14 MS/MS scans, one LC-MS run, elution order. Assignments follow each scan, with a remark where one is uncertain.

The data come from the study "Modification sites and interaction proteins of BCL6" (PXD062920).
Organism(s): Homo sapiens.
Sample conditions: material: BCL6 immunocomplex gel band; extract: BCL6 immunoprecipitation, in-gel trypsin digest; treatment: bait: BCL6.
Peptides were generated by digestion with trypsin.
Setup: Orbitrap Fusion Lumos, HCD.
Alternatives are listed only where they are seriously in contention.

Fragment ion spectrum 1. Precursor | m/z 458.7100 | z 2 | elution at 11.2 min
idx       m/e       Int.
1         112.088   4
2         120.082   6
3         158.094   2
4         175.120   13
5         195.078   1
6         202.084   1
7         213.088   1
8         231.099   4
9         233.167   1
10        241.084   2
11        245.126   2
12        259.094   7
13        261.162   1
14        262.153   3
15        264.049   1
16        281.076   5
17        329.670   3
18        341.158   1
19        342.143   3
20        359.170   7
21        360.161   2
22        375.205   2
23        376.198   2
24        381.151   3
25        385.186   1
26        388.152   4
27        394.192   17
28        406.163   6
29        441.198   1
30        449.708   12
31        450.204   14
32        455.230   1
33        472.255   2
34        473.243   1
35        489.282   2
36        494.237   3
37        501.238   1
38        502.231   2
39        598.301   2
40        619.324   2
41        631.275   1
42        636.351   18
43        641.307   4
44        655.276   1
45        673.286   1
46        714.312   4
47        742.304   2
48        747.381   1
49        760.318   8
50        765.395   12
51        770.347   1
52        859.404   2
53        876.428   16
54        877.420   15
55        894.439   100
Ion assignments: y(1) +R (175.120), y(2) +S (262.153), y(3) +N (376.198), y(4) +L (489.282), y(5) +F (636.351), y(6) +E (765.395), b(2) +E(na)E (281.076), b(5) +FLN (655.276), b(6) +S (742.304), y(1)-NH3 (158.094), y(2)-NH3 (245.126), y(3)-NH3 (359.170), y(4)-NH3 (472.255), y(5)-NH3 (619.324), y(6)-H2O (747.381), a(6) (714.312), precursor-H2O²⁺ (449.708), precursor-NH3²⁺ (450.204), internal FLN (375.205), imm. R-NH3 (112.088), imm. F (120.082)
Rank 1: EEFLNSR + a sodium ion in place of a proton (+21.982 Da) (site open)
Conf.: highly likely, 90%

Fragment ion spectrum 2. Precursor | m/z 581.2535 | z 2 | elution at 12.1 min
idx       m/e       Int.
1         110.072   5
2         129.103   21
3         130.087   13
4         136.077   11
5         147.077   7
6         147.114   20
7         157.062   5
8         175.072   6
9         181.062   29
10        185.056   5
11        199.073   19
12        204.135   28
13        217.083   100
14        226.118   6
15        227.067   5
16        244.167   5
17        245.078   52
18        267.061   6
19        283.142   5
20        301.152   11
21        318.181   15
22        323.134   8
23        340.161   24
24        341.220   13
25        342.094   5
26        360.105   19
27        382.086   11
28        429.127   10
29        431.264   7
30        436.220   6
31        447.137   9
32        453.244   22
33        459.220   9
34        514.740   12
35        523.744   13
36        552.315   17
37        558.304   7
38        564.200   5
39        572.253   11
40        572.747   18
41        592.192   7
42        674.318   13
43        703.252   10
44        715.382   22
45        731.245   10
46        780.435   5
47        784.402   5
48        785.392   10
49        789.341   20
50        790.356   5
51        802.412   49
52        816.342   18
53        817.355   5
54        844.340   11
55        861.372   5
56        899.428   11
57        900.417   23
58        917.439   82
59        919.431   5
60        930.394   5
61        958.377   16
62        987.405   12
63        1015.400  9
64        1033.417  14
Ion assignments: nothing assigned
Rank 1: no reliable match

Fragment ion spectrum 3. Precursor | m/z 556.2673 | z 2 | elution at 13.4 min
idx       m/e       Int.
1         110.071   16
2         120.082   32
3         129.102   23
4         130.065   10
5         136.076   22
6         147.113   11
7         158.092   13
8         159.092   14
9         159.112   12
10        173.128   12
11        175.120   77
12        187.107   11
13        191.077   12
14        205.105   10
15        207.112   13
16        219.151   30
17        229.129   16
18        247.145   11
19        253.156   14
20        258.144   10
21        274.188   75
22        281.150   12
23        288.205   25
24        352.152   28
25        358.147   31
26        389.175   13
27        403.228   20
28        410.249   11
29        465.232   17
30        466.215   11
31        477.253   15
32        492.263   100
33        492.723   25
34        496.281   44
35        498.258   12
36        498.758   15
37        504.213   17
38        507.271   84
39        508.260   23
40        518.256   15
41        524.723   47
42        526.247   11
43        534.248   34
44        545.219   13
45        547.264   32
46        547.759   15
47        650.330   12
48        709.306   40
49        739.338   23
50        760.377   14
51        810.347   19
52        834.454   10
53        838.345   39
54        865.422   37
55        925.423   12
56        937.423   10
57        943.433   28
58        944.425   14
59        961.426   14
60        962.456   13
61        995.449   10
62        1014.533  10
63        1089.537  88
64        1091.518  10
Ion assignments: y(1) +R (175.120), y(2) +V (274.188), y(3) +E (403.228), y(4) +D (518.256), y(6) +LE (760.377), b(3) +VTE(na) (352.152), b(4) +L (465.232), b(6) +ED (709.306), b(7) +E (838.345), b(8) +V (937.423), y(1)-NH3 (158.092), y(8)-NH3 (995.449), a(2) (173.128), a(7) (810.347), precursor-H2O²⁺ (547.264), precursor-NH3²⁺ (547.759)
Rank 1: VTELEDEVR, carrying a sodium ion in place of a proton (+21.982 Da) at an undetermined site
Conf.: highly likely, 90%
Protein: WD repeat-containing protein 18 (WDR18, Q9BV38) | Taxon: Homo sapiens

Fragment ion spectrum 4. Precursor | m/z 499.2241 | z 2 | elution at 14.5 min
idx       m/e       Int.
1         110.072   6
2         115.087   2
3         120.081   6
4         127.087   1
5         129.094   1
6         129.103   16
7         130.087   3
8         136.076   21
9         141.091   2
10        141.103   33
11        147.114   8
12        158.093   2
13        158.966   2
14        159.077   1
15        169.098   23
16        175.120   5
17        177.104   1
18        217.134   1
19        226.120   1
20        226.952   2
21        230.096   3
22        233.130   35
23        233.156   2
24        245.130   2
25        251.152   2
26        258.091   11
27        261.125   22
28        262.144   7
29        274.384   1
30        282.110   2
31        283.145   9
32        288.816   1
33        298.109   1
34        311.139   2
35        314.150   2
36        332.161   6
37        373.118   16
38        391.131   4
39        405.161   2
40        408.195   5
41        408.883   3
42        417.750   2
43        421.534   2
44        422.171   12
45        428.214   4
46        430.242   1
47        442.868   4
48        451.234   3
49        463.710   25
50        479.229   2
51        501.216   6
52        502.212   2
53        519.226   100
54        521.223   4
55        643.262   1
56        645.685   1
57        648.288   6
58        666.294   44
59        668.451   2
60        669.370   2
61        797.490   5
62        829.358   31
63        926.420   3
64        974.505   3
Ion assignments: y(1) +K (147.114), y(2) +D (262.144), y(3) +C(cam) (422.171), y(4) +P (519.226), y(5) +F (666.294), y(6) +Y (829.358), y(7) +P (926.420), y(7)²⁺ (463.710), b(2) +AP (169.098), b(3) +Y (332.161), b(4) +F (479.229), y(1)-H2O (129.103), y(1)-NH3 (130.087), y(4)-H2O (501.216), y(5)-H2O (648.288), b(3)-H2O (314.150), a(2) (141.103), a(4) (451.234), internal FP-CO (217.134), internal PC(cam)-CO (230.096), internal PY-CO (233.130), internal FP (245.130), internal PC(cam) (258.091), internal PY (261.125), internal YF-CO (283.145), internal YF (311.139), internal PC(cam)D (373.118), internal FPC(cam) (405.161), internal PYF (408.195), imm. F (120.081), imm. Y (136.076)
Rank 1: APYFPC(cam)DK
Conf.: almost certain, 99%
Calculated mass: 996.4375 Da | Precursor mass error: -3.9 ppm | Cleavages seen: 7 of 7 | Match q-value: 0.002 | Protein: B-cell lymphoma 6 protein (BCL6, P41182) | Taxon: Homo sapiens

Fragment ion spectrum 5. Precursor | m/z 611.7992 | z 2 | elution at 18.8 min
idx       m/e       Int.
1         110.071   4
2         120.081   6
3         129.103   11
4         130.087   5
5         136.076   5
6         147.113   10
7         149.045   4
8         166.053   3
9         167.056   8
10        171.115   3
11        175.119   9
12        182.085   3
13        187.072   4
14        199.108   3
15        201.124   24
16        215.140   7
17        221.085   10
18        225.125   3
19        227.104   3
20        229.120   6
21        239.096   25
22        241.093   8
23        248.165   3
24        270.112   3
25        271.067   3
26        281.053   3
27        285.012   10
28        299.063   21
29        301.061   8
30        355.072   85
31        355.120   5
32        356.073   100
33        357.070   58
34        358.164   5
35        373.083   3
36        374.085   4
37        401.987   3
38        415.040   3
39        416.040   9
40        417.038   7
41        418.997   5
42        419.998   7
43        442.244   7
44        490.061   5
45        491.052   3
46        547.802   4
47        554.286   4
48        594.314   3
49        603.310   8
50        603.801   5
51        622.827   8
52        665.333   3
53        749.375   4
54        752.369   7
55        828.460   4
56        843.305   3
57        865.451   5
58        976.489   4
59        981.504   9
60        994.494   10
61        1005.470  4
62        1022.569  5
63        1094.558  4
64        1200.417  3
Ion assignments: y(1) +K (147.113), y(6) (665.333), y(7) +S (752.369), y(8) +L (865.451), y(9) +E (994.494), y(10)²⁺ +I (554.286), b(2) +DI (229.120), b(3) +E (358.164), b(9) (1005.470), y(1)-H2O (129.103), y(1)-NH3 (130.087), y(9)-H2O (976.489), a(2) (201.124)
Rank 1: DIELSPEAQAK plus a sodium ion in place of a proton (+21.982 Da), site not determined
Conf.: about even, 40%

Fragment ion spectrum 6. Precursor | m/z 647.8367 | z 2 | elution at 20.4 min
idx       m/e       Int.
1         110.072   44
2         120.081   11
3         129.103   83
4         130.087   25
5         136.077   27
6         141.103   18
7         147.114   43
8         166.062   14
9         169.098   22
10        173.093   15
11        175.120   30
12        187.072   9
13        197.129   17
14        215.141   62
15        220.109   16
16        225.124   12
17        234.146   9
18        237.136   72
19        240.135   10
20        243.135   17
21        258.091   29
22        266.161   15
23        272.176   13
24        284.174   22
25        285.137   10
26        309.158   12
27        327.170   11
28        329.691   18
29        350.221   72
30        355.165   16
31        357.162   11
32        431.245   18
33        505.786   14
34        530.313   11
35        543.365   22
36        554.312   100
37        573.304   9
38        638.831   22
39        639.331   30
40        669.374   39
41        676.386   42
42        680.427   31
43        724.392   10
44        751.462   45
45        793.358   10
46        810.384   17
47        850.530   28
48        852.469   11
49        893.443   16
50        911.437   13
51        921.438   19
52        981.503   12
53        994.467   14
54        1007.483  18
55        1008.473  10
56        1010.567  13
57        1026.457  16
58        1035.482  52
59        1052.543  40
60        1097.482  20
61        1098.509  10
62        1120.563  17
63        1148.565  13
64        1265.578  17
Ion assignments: nothing assigned
Rank 1: unassigned

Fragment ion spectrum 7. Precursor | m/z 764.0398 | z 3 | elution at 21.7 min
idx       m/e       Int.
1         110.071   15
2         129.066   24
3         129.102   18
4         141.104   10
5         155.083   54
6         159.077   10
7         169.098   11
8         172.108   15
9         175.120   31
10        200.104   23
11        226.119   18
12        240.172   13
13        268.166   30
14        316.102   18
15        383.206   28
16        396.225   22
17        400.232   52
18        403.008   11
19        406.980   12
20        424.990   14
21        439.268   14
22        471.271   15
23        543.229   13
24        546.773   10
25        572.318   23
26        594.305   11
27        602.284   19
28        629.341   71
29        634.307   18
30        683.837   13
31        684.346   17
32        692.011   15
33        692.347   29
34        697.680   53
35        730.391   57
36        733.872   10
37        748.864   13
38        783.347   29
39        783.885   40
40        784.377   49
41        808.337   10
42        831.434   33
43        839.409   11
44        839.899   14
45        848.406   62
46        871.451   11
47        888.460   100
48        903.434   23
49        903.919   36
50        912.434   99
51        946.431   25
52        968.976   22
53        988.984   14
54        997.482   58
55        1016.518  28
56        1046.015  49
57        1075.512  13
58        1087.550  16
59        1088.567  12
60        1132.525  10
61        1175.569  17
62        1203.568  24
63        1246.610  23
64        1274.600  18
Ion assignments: y(1) +R (175.120), y(4) +PGA (400.232), y(5) +A (471.271), y(6) +T (572.318), y(7) +G (629.341), y(8) +T (730.391), y(9) +T (831.434), y(10) +G (888.460), y(11) +Q (1016.518), y(12) +A (1087.550), y(17)²⁺ (783.885), y(18)²⁺ +E (848.406), y(19)²⁺ +Q (912.434), y(20)²⁺ +I (968.976), y(21)²⁺ +G (997.482), y(22)²⁺ +P (1046.015), y(22)³⁺ (697.680), b(2) +AG (129.066), b(3) +A (200.104), b(10) (946.431), b(12) +VS (1132.525), b(13) +A (1203.568), b(14) +A (1274.600), y(4)-NH3 (383.206), y(18)-H2O²⁺ (839.409), y(18)-NH3²⁺ (839.899), y(19)-H2O²⁺ (903.434), y(19)-NH3²⁺ (903.919), y(21)-NH3²⁺ (988.984), a(3) (172.108), a(13) (1175.569), a(14) (1246.610), internal AP-CO (141.104), internal PG (155.083), internal SA (159.077), internal AP (169.098), internal GAP (226.119), internal PGI (268.166), internal PGIQ (396.225)
Rank 1: AGAPGIQEAEVSAAQGTTGTAPGAR with a sodium ion in place of a proton (+21.982 Da); the site is not settled
Conf.: highly likely, 90%
Protein: Coiled-coil domain-containing protein 8 (CCDC8, Q9H0W5) | Taxon: Homo sapiens

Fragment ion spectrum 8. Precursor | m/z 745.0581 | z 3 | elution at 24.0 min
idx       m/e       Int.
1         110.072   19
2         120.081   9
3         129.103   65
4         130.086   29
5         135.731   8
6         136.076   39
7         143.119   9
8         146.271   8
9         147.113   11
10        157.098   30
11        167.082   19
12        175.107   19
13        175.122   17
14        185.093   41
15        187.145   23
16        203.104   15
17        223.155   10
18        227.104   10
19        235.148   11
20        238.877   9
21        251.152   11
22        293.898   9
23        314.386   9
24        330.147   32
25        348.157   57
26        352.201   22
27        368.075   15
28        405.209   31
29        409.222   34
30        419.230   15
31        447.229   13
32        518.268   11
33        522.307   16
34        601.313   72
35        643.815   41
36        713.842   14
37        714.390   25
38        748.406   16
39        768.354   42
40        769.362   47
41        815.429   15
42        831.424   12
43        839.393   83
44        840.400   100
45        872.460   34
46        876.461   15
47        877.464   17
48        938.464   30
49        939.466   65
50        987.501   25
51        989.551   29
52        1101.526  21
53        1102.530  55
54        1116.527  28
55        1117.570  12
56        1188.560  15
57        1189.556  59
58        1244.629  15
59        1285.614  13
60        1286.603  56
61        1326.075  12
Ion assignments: y(1) +R (175.122), y(5) (601.313), y(6) +L (714.390), y(7) +T (815.429), y(8) +G (872.460), y(9) +D (987.501), y(10) +E (1116.527), y(11) +K (1244.629), b(3) +TIH(cam) (409.222), b(4) +L (522.307), b(6) +PE (748.406), b(7) +Q (876.461), b(8) +L (989.551), a(2) (187.145), imm. H (110.072)
Rank 1: TIH(cam)LPEQLKEDGTLPTNNR
Conf.: about even, 45%
Close rivals: (cam)-TIHLPEQLKEDGTLPTNNR, less likely, 20%

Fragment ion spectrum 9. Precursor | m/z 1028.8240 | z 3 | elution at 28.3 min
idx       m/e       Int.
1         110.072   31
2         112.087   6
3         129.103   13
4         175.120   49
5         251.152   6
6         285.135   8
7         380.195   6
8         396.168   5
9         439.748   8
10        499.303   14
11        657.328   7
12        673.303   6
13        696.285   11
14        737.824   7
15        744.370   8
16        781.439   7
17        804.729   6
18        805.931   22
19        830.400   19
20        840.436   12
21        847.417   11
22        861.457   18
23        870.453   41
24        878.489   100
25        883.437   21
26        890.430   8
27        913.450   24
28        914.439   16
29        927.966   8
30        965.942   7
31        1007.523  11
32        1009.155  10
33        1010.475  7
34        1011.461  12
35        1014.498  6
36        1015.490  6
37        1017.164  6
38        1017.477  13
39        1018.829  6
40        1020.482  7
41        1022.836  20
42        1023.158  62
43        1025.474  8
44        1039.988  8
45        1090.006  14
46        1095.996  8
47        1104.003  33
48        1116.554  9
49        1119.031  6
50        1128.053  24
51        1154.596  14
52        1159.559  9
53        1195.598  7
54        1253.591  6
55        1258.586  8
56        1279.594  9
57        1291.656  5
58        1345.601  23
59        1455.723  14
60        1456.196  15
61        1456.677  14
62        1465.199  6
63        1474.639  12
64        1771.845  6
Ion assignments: nothing assigned
Rank 1: no reliable match

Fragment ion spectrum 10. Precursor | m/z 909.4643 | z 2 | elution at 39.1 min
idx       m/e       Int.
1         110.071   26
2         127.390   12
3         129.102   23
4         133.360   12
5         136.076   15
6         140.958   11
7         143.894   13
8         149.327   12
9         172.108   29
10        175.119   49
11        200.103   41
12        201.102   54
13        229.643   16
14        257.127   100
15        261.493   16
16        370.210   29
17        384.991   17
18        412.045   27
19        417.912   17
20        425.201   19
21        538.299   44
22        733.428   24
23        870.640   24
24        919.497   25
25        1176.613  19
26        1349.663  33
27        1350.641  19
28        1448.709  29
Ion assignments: y(1) +R (175.119), y(7) (733.428), y(9) +AD (919.497), y(13) (1349.663), y(14) +V (1448.709), b(2) +(cam)-AA (200.103), b(3) +G (257.127), b(4) +L (370.210), b(6)-H2O (538.299), a(2) (172.108)
Rank 1: (cam)-AAGLVSDLDADSGLTLSR
Conf.: less likely, 35%

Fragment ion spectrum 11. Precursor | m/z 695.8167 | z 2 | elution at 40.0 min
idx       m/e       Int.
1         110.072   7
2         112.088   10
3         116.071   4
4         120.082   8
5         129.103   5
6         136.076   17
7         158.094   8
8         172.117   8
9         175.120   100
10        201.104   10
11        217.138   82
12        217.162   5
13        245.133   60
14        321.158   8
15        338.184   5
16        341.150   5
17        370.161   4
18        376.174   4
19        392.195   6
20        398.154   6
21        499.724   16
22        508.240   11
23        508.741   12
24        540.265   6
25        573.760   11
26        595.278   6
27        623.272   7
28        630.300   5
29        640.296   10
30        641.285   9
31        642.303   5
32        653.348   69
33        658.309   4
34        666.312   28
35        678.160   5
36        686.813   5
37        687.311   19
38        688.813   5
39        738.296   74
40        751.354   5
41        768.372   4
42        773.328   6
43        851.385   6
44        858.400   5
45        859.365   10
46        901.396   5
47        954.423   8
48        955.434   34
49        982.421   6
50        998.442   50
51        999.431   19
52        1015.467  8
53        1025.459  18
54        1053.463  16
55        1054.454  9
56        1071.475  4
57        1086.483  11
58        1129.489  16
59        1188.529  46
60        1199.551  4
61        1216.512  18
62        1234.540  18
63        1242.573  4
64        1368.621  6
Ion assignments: nothing assigned
Rank 1: none found

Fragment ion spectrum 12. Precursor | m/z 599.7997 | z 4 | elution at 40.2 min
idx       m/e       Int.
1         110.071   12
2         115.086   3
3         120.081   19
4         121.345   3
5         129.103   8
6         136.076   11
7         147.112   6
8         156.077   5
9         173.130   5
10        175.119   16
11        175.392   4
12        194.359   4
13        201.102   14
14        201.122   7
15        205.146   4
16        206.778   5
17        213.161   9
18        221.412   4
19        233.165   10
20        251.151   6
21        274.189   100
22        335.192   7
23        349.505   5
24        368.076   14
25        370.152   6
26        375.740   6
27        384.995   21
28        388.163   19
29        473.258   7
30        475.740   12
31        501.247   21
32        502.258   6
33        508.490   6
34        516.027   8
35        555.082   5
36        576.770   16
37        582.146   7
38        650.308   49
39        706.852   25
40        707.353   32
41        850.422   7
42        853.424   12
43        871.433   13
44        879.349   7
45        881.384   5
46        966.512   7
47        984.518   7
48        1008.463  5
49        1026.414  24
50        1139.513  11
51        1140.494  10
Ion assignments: y(1) +R (175.119), y(2) +V (274.189), y(7)²⁺ (475.740), y(9)²⁺ +SD (576.770), y(10)²⁺ +F (650.308), y(11)²⁺ +L (706.852), y(14)²⁺ +SSL (850.422), b(3) +YSH (388.163), b(4) +L (501.247), b(8) (871.433), b(9) +L (984.518), b(3)-H2O (370.152), b(8)-H2O (853.424), b(9)-H2O (966.512), internal SL-CO (173.130), internal SL (201.122), internal HL (251.151), imm. H (110.071), imm. F (120.081), imm. Y (136.076), y(11)²⁺+i (707.353)
Rank 1: YSHLPVSSLLFSDEEFRDVR
Conf.: almost certain, 99%
Calculated mass: 2395.1808 Da | Precursor mass error: -4.6 ppm | Cleavages seen: 10 of 19 | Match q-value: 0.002 | Protein: B-cell lymphoma 6 protein (BCL6, P41182) | Taxon: Homo sapiens

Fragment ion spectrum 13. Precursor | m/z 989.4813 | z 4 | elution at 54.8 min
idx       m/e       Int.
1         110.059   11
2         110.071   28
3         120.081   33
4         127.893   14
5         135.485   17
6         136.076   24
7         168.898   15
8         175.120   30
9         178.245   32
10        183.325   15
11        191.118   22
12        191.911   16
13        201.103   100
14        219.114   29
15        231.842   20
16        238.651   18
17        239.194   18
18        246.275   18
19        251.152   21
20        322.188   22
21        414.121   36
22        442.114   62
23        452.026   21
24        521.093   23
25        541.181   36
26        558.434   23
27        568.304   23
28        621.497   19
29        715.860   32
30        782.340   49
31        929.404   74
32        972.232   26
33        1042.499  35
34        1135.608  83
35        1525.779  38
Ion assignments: y(1) +R (175.120), y(2) +F (322.188), y(6) (782.340), y(7) +F (929.404), y(8) +L (1042.499), y(13) (1525.779), b(2) +AF (219.114), b(2)-H2O (201.103), a(2) (191.118), internal HL (251.152), imm. H (110.071), imm. F (120.081), imm. Y (136.076)
Rank 1: AFAPSLYSGLSTPPASYSMYSHLPVSSLLFSDEEFR via the M+1 peak
Conf.: about even, 60%

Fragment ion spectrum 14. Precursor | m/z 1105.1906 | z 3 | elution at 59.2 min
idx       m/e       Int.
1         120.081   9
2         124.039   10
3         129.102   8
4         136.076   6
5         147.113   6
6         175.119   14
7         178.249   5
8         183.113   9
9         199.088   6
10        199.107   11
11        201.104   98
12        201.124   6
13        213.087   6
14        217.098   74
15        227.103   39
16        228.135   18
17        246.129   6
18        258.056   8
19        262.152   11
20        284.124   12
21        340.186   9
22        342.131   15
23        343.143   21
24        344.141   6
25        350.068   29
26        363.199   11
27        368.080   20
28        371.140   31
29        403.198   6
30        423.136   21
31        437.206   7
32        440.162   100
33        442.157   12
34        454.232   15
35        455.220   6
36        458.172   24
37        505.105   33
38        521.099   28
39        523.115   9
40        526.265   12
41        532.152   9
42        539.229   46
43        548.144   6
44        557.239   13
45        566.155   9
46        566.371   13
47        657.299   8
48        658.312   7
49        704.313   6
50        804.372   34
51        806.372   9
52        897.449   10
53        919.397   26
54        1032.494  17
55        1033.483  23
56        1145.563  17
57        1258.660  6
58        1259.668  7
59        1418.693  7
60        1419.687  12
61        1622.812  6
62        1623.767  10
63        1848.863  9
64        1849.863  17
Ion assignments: y(1) +R (175.119), y(2) +S (262.152), y(3) +T (363.199), y(4) +Y (526.265), y(5) +M (657.299), y(6) +F (804.372), y(7) +D (919.397), y(8) +L (1032.494), y(9) +L (1145.563), y(10) +I (1258.660), y(11) +C(cam) (1418.693), y(15) (1848.863), b(2) +C(cam)N(-nh3) (258.056), b(3) +L (371.140), b(4) +S (458.172), b(5) +V (557.239), b(8) +INL (897.449), y(24)-H2O²⁺ (1419.687), b(4)-H2O (440.162), b(5)-H2O (539.229), a(3) (343.143), internal LS-H2O (183.113), internal PE-CO (199.107), internal LS (201.124), internal DP (213.087), internal PE (227.103), internal IN (228.135), internal PEG (284.124), internal PEI (340.186), internal DPE (342.131), internal PEIN (454.232), internal PEGFC(cam)I (704.313), imm. F (120.081), imm. Y (136.076), y(10)+i (1259.668), y(15)+i (1849.863)
Rank 1: C(cam)N(-nh3)LSVINLDPEINPEGFC(cam)ILLDFMYTSR
Conf.: more likely than not, 75%